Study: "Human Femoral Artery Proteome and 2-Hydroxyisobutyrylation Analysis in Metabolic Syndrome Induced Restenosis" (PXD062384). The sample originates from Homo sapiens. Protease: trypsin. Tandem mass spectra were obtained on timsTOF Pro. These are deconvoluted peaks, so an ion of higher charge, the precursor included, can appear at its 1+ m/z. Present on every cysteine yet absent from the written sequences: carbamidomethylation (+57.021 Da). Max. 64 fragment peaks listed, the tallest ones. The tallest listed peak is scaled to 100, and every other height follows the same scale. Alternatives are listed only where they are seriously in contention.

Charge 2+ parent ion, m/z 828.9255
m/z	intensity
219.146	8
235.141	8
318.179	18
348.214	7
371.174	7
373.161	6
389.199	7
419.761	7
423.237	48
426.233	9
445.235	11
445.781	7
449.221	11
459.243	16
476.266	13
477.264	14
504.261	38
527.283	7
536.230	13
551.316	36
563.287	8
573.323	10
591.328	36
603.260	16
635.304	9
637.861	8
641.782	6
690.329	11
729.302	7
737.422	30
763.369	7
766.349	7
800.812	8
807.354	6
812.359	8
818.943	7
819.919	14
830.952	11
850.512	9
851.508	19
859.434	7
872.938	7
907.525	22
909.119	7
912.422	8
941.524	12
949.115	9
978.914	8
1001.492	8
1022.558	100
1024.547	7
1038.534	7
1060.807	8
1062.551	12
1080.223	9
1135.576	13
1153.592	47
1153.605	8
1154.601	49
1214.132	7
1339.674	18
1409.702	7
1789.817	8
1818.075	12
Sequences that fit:
#1 FVAWMN(+0.98)GLSVYQIK: confident, 99%
Mods: deamidation on N6 | Mass error: -1.0 ppm | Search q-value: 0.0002 | Protein: Cytoplasmic dynein 1 heavy chain 1 (DYNC1H1, Q14204) | Location: 2949-2962 | Precursor neutral mass: 1655.836 Da | Order not fixed by the main ion series: F1-A3, S9-V10, Y11-K14
Ion assignments:
219.146	8	a_2
235.141	8	unknown
318.179	18	b_3
348.214	7	unknown
371.174	7	unknown
373.161	6	unknown
389.199	7	unknown
419.761	7	unknown
423.237	48	unknown
426.233	9	unknown
445.235	11	unknown
445.781	7	unknown
449.221	11	unknown
459.243	16	unknown
476.266	13	a_4
477.264	14	unknown
504.261	38	b_4
527.283	7	unknown
536.230	13	unknown
551.316	36	y_4
563.287	8	unknown
573.323	10	unknown
591.328	36	unknown
603.260	16	unknown
635.304	9	b_5
637.861	8	unknown
641.782	6	unknown
690.329	11	unknown
729.302	7	unknown
737.422	30	y_6
763.369	7	unknown
766.349	7	unknown
800.812	8	unknown
807.354	6	b_7
812.359	8	unknown
818.943	7	unknown
819.919	14	precursor-H2O 2+
830.952	11	unknown
850.512	9	y_7
851.508	19	unknown
859.434	7	unknown
872.938	7	unknown
907.525	22	y_8
909.119	7	unknown
912.422	8	unknown
941.524	12	unknown
949.115	9	unknown
978.914	8	unknown
1001.492	8	unknown
1022.558	100	y_9
1024.547	7	unknown
1038.534	7	unknown
1060.807	8	unknown
1062.551	12	unknown
1080.223	9	unknown
1135.576	13	y_10-H2O
1153.592	47	y_10
1153.605	8	unknown
1154.601	49	y_10 isotope
1214.132	7	unknown
1339.674	18	y_11
1409.702	7	unknown
1789.817	8	unknown
1818.075	12	unknown